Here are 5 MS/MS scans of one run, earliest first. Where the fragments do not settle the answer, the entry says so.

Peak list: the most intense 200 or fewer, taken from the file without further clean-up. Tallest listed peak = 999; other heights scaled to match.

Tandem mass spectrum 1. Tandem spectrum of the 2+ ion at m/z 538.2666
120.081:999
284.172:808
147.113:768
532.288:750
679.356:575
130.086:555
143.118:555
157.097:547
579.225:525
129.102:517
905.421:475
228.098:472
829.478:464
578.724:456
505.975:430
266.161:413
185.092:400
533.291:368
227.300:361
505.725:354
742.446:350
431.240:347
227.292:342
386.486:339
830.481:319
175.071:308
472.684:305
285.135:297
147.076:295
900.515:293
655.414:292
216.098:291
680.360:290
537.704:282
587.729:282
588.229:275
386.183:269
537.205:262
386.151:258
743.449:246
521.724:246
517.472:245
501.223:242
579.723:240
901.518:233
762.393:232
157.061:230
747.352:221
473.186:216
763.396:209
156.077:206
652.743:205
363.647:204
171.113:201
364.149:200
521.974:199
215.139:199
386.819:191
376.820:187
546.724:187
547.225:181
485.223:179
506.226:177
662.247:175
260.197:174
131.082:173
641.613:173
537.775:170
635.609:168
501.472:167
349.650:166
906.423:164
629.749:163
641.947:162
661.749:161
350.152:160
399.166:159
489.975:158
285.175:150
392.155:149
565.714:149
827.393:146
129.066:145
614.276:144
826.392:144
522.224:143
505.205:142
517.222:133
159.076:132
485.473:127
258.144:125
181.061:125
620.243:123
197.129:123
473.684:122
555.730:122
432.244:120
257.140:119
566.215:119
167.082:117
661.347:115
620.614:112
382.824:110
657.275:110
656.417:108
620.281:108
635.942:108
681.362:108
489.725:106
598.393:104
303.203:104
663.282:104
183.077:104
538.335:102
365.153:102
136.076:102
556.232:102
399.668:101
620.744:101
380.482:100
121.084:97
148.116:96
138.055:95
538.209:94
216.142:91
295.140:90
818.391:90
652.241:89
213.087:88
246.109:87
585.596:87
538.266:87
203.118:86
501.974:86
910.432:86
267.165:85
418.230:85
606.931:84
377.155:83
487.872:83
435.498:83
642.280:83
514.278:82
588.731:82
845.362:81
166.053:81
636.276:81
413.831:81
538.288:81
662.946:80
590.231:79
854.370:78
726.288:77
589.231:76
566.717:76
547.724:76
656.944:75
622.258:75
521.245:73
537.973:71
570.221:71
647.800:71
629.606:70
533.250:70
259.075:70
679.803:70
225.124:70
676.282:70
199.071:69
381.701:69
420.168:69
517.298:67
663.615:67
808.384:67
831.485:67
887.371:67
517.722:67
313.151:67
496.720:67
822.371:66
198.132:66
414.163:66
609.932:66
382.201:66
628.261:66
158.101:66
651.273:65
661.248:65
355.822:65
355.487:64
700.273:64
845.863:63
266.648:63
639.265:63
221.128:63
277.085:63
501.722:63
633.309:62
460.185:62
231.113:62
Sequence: GISANEEDLK
Certainty: 70%
Next best: none
Peak identities: 147.113 is y1, 130.086 is y1-NH3, 143.118 is a2, 129.102 is y1-H2O, 905.421 is y8, 747.352 is y6, 171.113 is b2, 260.197 is y2, 906.423 is y8 M+1, 258.144 is b3, 148.116 is y1 M+1, 818.391 is y7, 538.266 is prec++, 633.309 is y5

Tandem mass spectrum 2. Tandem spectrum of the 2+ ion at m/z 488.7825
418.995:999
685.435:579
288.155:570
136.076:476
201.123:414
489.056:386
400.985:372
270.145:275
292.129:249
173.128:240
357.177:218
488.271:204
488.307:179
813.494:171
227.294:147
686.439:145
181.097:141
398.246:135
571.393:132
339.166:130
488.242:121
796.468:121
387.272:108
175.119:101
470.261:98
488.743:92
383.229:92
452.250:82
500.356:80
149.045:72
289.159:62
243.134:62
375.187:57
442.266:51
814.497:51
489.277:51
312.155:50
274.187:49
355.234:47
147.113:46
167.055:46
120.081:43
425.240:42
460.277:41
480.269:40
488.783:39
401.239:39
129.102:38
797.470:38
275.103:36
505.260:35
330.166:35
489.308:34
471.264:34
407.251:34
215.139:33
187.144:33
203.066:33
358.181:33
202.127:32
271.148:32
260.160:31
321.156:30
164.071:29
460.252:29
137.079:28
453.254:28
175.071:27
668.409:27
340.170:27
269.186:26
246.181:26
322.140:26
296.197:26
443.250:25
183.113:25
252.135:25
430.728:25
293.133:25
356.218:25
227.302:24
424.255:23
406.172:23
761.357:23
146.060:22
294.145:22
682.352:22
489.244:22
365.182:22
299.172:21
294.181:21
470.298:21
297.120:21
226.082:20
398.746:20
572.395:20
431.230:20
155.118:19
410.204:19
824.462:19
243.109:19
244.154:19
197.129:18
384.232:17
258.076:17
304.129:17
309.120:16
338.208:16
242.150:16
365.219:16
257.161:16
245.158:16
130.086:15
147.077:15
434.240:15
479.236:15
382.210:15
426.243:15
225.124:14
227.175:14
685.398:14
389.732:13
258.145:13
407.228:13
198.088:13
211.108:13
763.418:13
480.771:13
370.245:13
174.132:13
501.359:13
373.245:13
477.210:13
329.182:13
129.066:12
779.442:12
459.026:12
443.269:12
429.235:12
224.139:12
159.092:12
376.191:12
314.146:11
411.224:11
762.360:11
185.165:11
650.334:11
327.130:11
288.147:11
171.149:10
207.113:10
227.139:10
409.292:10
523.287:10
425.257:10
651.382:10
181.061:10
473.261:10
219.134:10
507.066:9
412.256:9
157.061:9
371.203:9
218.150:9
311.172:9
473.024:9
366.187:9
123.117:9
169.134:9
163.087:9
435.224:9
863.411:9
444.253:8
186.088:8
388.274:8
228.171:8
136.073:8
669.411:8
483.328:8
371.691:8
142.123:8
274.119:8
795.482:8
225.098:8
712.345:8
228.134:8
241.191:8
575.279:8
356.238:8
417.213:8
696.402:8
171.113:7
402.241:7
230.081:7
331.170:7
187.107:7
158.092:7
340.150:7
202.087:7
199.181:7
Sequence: TW(+3.99)NAVLLR
Certainty: 65%
Next best: none
Peak identities: 685.435 is y6, 292.129 is b2, 686.439 is y6 M+1, 571.393 is y5, 175.119 is y1, 500.356 is y4, 480.269 is prec-NH3++, 488.783 is prec++, 668.409 is y6-NH3, 293.133 is b2 M+1, 406.172 is b3, 572.395 is y5 M+1, 480.771 is prec-NH3++ M+1, 501.359 is y4 M+1, 477.210 is b4, 159.092 is Imm-W, 669.411 is y6-NH3 M+1, 483.328 is y4-NH3, 274.119 is b2-H2O, 158.092 is y1-NH3

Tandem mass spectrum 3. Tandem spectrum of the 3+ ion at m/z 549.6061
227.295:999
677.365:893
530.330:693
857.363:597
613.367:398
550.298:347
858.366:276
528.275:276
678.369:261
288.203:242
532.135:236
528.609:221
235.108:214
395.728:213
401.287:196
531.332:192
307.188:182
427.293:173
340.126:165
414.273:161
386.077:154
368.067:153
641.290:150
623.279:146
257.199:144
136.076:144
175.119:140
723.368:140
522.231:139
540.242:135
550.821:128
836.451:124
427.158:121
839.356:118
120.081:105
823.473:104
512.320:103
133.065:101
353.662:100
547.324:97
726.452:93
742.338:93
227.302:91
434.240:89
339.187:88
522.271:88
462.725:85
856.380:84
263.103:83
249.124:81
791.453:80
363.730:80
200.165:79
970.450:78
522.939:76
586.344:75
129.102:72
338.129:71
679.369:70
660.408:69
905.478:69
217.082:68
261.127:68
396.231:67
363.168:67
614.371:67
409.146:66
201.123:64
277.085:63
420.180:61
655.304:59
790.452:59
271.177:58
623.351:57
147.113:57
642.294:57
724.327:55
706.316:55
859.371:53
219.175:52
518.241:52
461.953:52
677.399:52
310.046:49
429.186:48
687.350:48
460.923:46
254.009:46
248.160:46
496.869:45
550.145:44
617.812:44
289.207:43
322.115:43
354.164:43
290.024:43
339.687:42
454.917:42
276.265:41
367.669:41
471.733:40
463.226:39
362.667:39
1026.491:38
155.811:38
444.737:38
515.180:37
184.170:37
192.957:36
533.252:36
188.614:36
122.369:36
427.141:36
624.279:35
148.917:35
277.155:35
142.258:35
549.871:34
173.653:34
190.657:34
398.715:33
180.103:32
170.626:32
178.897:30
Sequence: DSHSLTTN(+0.98)IM(+15.99)EILR
Certainty: 99%
Next best: none
Modifications: deamidation on N8 and oxidation on M10
Calculated mass: 1645.7981 Da
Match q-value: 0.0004
From protein: Fibrinogen alpha chain (FGA, P02671)
Protein positions: 101-114
Peak identities: 677.365 is y5, 530.330 is y4, 857.363 is b8, 613.367 is y5-CH4SO, 858.366 is b8 M+1, 528.275 is prec-CH4SO+++, 678.369 is y5 M+1, 288.203 is y2, 528.609 is prec-CH4SO+++ M+1, 395.728 is y6++, 401.287 is y3, 531.332 is y4 M+1, 307.188 is y5-CH4SO++, 340.126 is b3, 641.290 is b6, 623.279 is b6-H2O, 175.119 is y1, 522.231 is b5-H2O, 540.242 is b5, 427.158 is b4, 839.356 is b8-H2O, 512.320 is y4-H2O, 726.452 is y6-CH4SO, 742.338 is b7, 339.187 is y5++, 363.730 is y6-CH4SO++, 970.450 is b9, 679.369 is y5 M+2, 905.478 is y7, 217.082 is internal TN(+0.98), 261.127 is internal IM(+15.99), 396.231 is y6++ M+1, 614.371 is y5-CH4SO M+1, 409.146 is b4-H2O, 201.123 is internal SL, 277.085 is internal M(+15.99)E, 420.180 is b8-H2O++, 790.452 is y6, 271.177 is y2-NH3, 642.294 is b6 M+1, 724.327 is b7-H2O, 859.371 is b8 M+2, 429.186 is b8++, 289.207 is y2 M+1, 322.115 is b3-H2O, 339.687 is y5++ M+1, 362.667 is b7-H2O++, 624.279 is b6-H2O M+1

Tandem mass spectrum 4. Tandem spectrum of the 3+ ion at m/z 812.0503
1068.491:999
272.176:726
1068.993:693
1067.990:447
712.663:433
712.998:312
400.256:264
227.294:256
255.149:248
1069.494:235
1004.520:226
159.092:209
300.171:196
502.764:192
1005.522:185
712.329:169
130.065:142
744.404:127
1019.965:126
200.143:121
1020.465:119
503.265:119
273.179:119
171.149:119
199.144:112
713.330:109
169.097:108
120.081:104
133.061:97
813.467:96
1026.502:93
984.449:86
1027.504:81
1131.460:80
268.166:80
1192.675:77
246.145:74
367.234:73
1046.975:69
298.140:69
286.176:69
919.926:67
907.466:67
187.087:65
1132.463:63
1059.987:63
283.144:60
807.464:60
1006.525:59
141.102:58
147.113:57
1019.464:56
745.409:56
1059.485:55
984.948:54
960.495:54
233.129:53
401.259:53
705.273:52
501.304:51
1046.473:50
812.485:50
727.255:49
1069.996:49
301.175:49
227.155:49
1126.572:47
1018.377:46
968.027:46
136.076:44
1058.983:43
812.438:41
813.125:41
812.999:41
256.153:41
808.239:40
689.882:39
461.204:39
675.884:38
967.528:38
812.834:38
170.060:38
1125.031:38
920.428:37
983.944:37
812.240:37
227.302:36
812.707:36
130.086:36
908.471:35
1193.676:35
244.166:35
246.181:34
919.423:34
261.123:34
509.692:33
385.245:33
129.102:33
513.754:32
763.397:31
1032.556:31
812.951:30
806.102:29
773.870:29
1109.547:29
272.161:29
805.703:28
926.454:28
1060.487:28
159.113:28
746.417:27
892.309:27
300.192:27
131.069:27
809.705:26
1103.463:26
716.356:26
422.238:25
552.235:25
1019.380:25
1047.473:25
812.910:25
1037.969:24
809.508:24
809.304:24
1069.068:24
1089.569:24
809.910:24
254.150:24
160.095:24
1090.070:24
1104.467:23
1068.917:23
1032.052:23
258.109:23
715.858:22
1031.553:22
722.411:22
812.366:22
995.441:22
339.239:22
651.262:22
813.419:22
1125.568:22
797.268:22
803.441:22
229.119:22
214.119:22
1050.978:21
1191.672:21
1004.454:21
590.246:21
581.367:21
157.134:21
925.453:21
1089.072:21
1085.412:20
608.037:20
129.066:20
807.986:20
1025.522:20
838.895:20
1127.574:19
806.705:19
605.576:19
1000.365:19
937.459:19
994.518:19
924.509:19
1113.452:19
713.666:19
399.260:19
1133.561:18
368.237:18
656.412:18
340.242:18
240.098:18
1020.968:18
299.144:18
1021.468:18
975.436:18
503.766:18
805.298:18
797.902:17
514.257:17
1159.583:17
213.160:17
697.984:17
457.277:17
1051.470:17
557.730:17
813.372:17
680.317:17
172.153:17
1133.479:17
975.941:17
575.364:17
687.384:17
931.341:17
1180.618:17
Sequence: WLPAEYEDGFSLPYGWTPGVK, carrying a sodium ion in place of a proton (+21.982 Da) at an undetermined site
Certainty: 90%
Next best: none
From protein: Myeloperoxidase (MPO, P05164)
Protein positions: 198-218
Peak identities: 1068.491 is y19++ M+1, 272.176 is a2, 1068.993 is y19++ M+2, 1067.990 is y19++, 400.256 is y4, 1069.494 is y19++ M+3, 1004.520 is y9, 159.092 is Imm-W, 300.171 is b2, 502.764 is y9++, 1005.522 is y9 M+1, 712.329 is y19+++, 744.404 is y7, 1019.965 is y18++ M+1, 1020.465 is y18++ M+2, 503.265 is y9++ M+1, 273.179 is a2 M+1, 120.081 is Imm-F, 984.449 is y17++ M+1, 298.140 is internal PAE, 286.176 is y3-NH3, 919.926 is y16++ M+1, 907.466 is y8, 1059.987 is y19-H2O++ M+2, 1006.525 is y9 M+2, 147.113 is y1, 1019.464 is y18++, 745.409 is y7 M+1, 1059.485 is y19-H2O++ M+1, 984.948 is y17++ M+2, 401.259 is y4 M+1, 501.304 is y5, 727.255 is internal PAEYE(+21.98)D, 301.175 is b2 M+1, 136.076 is Imm-Y, 1058.983 is y19-H2O++, 461.204 is internal PAEY, 920.428 is y16++ M+2, 983.944 is y17++, 130.086 is y1-NH3, 908.471 is y8 M+1, 246.181 is y2, 919.423 is y16++, 129.102 is y1-H2O, 1060.487 is y19-H2O++ M+3, 746.417 is y7 M+2, 254.150 is internal PGV, 160.095 is Imm-W M+1, 1020.968 is y18++ M+3, 299.144 is internal PAE M+1, 975.436 is y17-NH3++, 503.766 is y9++ M+2, 975.941 is y17-NH3++ M+1, 687.384 is y6

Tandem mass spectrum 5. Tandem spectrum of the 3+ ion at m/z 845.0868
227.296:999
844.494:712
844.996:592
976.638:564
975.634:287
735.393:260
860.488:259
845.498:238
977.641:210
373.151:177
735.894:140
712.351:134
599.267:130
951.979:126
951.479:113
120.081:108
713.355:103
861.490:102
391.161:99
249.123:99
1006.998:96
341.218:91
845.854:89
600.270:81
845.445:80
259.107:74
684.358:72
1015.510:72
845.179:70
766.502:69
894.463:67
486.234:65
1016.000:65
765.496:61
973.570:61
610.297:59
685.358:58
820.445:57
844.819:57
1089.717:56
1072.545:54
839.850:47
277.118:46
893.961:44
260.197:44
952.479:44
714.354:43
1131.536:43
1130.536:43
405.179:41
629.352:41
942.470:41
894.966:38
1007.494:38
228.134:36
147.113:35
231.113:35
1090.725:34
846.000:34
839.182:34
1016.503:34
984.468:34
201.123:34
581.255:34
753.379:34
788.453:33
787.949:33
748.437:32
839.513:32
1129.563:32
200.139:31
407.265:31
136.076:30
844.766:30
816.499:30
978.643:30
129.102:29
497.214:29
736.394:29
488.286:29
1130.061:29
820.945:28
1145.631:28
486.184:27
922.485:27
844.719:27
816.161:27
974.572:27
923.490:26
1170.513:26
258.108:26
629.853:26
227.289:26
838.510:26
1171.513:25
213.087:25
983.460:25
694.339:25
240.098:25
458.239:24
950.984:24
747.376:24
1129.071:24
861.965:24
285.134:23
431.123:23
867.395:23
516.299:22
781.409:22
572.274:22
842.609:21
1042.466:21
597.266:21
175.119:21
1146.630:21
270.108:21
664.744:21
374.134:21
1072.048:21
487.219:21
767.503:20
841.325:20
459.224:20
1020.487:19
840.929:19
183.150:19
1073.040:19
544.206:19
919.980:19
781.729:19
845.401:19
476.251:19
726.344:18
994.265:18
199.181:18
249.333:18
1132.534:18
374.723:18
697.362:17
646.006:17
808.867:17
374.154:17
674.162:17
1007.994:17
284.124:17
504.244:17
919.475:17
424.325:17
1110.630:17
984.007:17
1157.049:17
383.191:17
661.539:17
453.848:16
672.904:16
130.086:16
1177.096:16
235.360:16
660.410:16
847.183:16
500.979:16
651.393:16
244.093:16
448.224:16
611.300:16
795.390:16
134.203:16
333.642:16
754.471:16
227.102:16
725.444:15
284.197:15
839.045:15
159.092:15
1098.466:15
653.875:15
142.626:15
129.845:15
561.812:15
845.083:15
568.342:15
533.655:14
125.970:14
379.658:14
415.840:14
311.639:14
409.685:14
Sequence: EFNLQN(+0.98)M(+15.99)GLPDFHIPENLFLK
Certainty: 80%
Next best: EFNLQ(+0.98)NM(+15.99)GLPDFHIPENLFLK - 15%
The peaks do not settle the modification site.
From protein: Apolipoprotein B-100 (APOB, P04114)
Protein positions: 1260-1280
Peak identities under the best match: 735.393 is y12++, 860.488 is y7, 373.151 is b3-H2O, 735.894 is y12++ M+1, 951.979 is y16++ M+1, 951.479 is y16++, 120.081 is Imm-F, 861.490 is y7 M+1, 391.161 is b3, 249.123 is a2, 1006.998 is y17-NH3++, 259.107 is b2-H2O, 1015.510 is y17++, 894.463 is y15++ M+1, 486.234 is b4-H2O, 973.570 is y8, 610.297 is internal PDFHI, 820.445 is y14++, 277.118 is b2, 893.961 is y15++, 260.197 is y2, 952.479 is y16++ M+2, 629.352 is y10++, 942.470 is y16-H2O++, 894.966 is y15++ M+2, 1007.494 is y17-NH3++ M+1, 147.113 is y1, 1129.563 is y19++ M+1, 407.265 is y3, 129.102 is y1-H2O, 497.214 is internal PDFH, 736.394 is y12++ M+2, 488.286 is internal NLFL, 1130.061 is y19++ M+2, 820.945 is y14++ M+1, 974.572 is y8 M+1, 629.853 is y10++ M+1, 1129.071 is y19++, 861.965 is y15-CH4SO++, 374.134 is b3-NH3, 1072.048 is y18++, 487.219 is b4-NH3, 919.980 is y16-CH4SO++ M+1, 476.251 is a4, 374.154 is b3-H2O M+1, 1007.994 is y17-NH3++ M+2, 504.244 is b4, 919.475 is y16-CH4SO++, 1110.630 is y9, 383.191 is internal GLPD, 130.086 is y1-NH3, 611.300 is internal PDFHI M+1, 845.083 is prec+++

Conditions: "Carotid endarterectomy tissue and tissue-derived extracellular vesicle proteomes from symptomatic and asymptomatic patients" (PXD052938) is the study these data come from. This one is from Homo sapiens. The proteins were cleaved with trypsin. Which instrument and fragmentation? Orbitrap Exploris 480 and HCD.